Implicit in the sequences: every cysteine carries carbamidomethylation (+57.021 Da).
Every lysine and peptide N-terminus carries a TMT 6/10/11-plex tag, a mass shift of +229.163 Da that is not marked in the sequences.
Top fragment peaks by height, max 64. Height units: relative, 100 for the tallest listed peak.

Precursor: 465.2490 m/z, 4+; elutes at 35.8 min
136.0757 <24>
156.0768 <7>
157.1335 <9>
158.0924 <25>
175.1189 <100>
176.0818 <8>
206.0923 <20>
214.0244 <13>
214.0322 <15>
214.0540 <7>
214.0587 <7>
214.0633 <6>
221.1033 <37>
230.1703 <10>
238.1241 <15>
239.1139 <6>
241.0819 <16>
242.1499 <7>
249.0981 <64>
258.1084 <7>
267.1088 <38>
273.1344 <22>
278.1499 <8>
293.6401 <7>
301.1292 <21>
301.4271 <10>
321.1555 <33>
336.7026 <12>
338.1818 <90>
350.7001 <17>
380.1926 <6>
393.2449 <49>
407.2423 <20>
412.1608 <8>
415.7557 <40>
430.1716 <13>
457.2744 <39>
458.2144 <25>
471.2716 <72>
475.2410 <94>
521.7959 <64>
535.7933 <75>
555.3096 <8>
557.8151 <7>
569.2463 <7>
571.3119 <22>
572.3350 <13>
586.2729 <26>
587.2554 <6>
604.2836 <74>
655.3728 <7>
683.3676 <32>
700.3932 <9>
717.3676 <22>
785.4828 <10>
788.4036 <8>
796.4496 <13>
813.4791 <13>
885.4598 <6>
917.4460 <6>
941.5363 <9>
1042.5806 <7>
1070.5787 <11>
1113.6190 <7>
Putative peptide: ERGQLQEAIEHYR [secure, 99%]
PTMs: only the fixed ones | Chemical formula: C77[13C]4H129N24[15N]O25 | Matched intensity: 73% | Bonds covered: 10 of 12 | Neutral mass: 1856.967 Da | Residues whose order the peaks leave open: E1-G3
Annotation: 175.1189 -> y1+, 475.2410 -> y3+, 338.1818 -> y2+, 535.7933 -> b7++, 604.2836 -> y4+, 471.2716 -> b6++, 249.0981 -> int. EH-H2O, 267.1088 -> int. EH, 321.1555 -> y2-NH3+, 683.3676 -> b4-NH3+, 586.2729 -> y4-H2O+, 458.2144 -> y3-NH3+, 158.0924 -> y1-NH3+, 136.0757 -> Y immonium, 717.3676 -> y5+, 273.1344 -> int. HY-CO, 571.3119 -> b8++, 301.1292 -> int. HY, 407.2423 -> b5++, 350.7001 -> b4++, 238.1241 -> y3++, 796.4496 -> b5-NH3+, 572.3350 -> b3+, 430.1716 -> int. EHY, 813.4791 -> b5+, 1070.5787 -> b7+, 230.1703 -> intact tag, 785.4828 -> a5+, 700.3932 -> b4+, 941.5363 -> b6+, 555.3096 -> b3-NH3+, 788.4036 -> y6+, 412.1608 -> int. EHY-H2O, 1042.5806 -> a7+, 258.1084 -> int. QE, 293.6401 -> y4-H2O++, 242.1499 -> int. QL, 917.4460 -> y7+, 587.2554 -> y4-NH3+, 380.1926 -> int. IEH, 239.1139 -> int. EH-CO

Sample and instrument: This one is from Mus musculus. The sample: run type: fraction series; material: hippocampus; time: 12 months of age; extract: RIPA-insoluble fraction (8 M urea, 2% SDS); tmt mix: wild type and N40K transgenic; fraction: 29. Proteolysis: trypsin. For these measurements the instrument was Q Exactive HF and fragmentation was done by HCD.